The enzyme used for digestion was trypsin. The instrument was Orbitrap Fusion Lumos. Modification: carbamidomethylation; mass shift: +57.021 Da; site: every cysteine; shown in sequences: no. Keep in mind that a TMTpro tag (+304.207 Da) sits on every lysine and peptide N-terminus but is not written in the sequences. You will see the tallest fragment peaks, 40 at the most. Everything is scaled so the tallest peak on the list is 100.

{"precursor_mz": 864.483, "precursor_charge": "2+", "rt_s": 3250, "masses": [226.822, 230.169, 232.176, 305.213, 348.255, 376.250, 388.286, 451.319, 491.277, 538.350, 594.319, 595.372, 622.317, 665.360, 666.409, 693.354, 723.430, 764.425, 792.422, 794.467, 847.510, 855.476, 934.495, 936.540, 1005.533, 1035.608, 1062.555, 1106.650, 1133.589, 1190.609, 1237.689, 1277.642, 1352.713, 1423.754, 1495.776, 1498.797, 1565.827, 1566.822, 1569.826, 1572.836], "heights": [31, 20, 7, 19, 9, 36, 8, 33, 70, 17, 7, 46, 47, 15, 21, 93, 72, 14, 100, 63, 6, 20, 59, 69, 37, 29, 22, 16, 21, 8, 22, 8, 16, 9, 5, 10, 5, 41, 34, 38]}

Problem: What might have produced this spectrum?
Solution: ADMAVAAAGAGSK
Match probability: 0.99
Next best: none

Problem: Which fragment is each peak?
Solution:
tag ion 305.213
a1 348.255
b1 376.250
y1 451.319
b2 491.277
y2 538.350
a3 594.319
y3 595.372
b3 622.317
a4 665.360
y4 666.409
b4 693.354
y5 723.430
a5 764.425
b5 792.422
y6 794.467
precursor-H2O^2+ 855.476
b7 934.495
y8 936.540
b8 1005.533
y9 1035.608
b9 1062.555
y10 1106.650
b10 1133.589
b11 1190.609
y11 1237.689
b12 1277.642
y12 1352.713

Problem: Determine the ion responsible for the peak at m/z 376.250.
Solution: At m/z 376.250: b1, corresponding to the first residue (A), charge 1+.

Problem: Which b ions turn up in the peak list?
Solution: b1, b2, b3, b4, b5, b7, b8, b9, b10, b11 and b12.